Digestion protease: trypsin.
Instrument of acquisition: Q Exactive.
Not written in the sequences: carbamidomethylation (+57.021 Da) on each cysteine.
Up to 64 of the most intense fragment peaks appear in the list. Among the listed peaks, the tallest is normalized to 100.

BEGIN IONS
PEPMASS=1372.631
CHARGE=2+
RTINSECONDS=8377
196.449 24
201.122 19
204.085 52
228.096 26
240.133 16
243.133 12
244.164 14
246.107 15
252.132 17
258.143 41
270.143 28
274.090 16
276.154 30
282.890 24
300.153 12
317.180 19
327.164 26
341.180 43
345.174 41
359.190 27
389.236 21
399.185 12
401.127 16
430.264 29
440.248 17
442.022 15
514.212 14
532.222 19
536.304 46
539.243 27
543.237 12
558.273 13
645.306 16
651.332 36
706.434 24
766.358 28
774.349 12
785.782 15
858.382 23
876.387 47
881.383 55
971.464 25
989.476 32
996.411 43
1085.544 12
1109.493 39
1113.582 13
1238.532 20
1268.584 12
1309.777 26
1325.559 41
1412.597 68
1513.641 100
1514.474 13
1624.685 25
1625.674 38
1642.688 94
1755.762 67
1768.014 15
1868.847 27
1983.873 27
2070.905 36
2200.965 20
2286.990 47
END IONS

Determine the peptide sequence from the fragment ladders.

Neutral mass 2743.247 Da (precursor m/z 1372.631, 2+).

From the C-terminus, the y series, with water plus one proton (19.018) as its origin:
y2 276.154: +257.136 = possibly A + W, or E + K, or R + T
y3 389.236: +113.082 = L/I
y4 536.304: +147.068 = F
y5 651.332: +115.028 = D
y6 766.358: +115.026 = D
y7 881.383: +115.025 = D
y8 996.411: +115.028 = D
y9 1109.493: +113.082 = L/I
y10 1238.532: +129.039 = E
y11 1325.559: +87.027 = S
y12 1412.597: +87.038 = S
y13 1513.641: +101.044 = T
y14 1642.688: +129.047 = E
y15 1755.762: +113.074 = L/I
y16 1868.847: +113.085 = L/I
y17 1983.873: +115.026 = D
y18 2070.905: +87.032 = S
y20 2286.990: +216.085 = possibly D + T, or E + S
MH+ minus the last y ion: 457.26 = an unread stretch

Starting from a proton (1.007), the b series reads from the N-terminus:
b2 201.122: +200.115 = possibly L/I + S, or T + V
b4 359.190: +158.068 = possibly A + S, or G + T
b? 876.387: +517.197 = an unread stretch
b? 989.476: +113.089 = L/I

The complement of y 2286.990 lies 99.08 from b 359.190: V

What the steps support is (200.115 Da)(158.068 Da)V(216.085 Da)SDLLETSSELDDDDFL(257.136 Da); they leave the rest open. Any L could be I.

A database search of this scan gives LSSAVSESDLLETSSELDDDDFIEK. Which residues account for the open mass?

Gap 200.115 -> LS (200.116)
Gap 158.068 -> SA (158.069)
Gap 216.085 -> SE (216.075)
Gap 257.136 -> EK (257.138)
Its calculated mass is 2743.245 Da, and the precursor gives 2743.247.

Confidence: high, 99%
Assignments: [(201.122, "b2"), (228.096, "internal SSA-18"), (243.133, "internal LE"), (246.107, "internal SSA"), (258.143, "y2-18"), (270.143, "b3-18"), (276.154, "y2"), (341.180, "b4-18"), (345.174, "internal SSAV"), (359.190, "b4"), (389.236, "y3"), (440.248, "b5-18"), (536.304, "y4"), (651.332, "y5"), (766.358, "y6"), (858.382, "b9-18"), (876.387, "b9"), (881.383, "y7"), (971.464, "b10-18"), (989.476, "b10"), (996.411, "y8"), (1109.493, "y9"), (1238.532, "y10"), (1325.559, "y11"), (1412.597, "y12"), (1513.641, "y13"), (1624.685, "y14-18"), (1625.674, "y14-17"), (1642.688, "y14"), (1755.762, "y15"), (1868.847, "y16"), (1983.873, "y17"), (2070.905, "y18"), (2286.990, "y20")]